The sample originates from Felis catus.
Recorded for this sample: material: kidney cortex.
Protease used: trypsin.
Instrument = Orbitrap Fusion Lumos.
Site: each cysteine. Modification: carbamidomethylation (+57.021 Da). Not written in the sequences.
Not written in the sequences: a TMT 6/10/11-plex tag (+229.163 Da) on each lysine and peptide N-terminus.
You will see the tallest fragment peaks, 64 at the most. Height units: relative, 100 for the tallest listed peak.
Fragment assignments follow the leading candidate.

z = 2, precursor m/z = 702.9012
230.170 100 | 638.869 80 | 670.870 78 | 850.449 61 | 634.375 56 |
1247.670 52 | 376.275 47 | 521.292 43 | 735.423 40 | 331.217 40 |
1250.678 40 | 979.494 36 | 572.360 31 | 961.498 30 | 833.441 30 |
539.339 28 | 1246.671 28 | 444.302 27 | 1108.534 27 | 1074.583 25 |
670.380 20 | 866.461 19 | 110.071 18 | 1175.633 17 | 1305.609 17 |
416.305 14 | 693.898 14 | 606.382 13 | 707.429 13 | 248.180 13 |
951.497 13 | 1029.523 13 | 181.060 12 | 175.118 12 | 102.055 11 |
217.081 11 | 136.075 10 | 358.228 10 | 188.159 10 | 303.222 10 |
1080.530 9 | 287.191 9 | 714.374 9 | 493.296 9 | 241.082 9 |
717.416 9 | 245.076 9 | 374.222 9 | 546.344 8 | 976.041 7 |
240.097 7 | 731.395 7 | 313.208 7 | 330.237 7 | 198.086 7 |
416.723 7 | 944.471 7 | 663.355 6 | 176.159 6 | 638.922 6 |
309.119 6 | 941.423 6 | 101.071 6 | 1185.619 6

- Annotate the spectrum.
  y1 +K (376.275) | y2 +Y (539.339) | y3 +M (670.380) | y4 +Y (833.441) | y5 +Q (961.498) | y6 +I (1074.583) | b1 +T (331.217) | b2 +I (444.302) | b3 +Q (572.360) | b4 +Y (735.423) | b5 +M (866.461) | b6 +Y (1029.523) | y5-NH3 (944.471) | b4-H2O (717.416) | a1 (303.222) | a2 (416.305) | a4 (707.429) | precursor-H2O++ (693.898) | imm. Q (101.071) | imm. Y (136.075) | cleaved tag (230.170)

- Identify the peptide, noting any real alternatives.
  TIQYMYK (99%)

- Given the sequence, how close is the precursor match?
  The calculated value is m/z 702.9017, and the resulting error is -0.7 ppm.

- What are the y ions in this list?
  y1, y2, y3, y4, y5 and y6.